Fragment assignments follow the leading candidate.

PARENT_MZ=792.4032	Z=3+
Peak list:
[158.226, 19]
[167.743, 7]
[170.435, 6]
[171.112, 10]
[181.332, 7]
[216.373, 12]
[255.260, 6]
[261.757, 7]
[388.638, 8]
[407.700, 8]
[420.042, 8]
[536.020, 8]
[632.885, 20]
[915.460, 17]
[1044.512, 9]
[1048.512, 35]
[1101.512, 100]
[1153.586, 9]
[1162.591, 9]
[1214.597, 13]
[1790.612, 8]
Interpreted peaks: y8 915.460, y9 1044.512, y10 1101.512, y11 1214.597, b9 1048.512, internal IG 171.112
Possible sequences:
#1 C(+57.02)VDKFDIIGIIGEGTYGQVYK [fairly high]
Molecular formula: C108H167N25O33S
Calculated mass: 2374.1879 Da
Backbone bonds with an ion: 5 of 20
Stretches of unproven order: C1-G9, G14-K21

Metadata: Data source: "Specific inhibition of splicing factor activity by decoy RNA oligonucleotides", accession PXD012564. Derived from Homo sapiens. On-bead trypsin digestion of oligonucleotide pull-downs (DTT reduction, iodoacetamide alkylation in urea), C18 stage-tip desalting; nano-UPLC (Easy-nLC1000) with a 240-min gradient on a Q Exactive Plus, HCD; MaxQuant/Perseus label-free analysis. Experimental condition: strain: HEK293; material: nuclear extract; extract: biotinylated RNA oligonucleotide pull-down. Digest: trypsin. Fragment m/z values are singly charged equivalents where a charge could be assigned, and as recorded otherwise.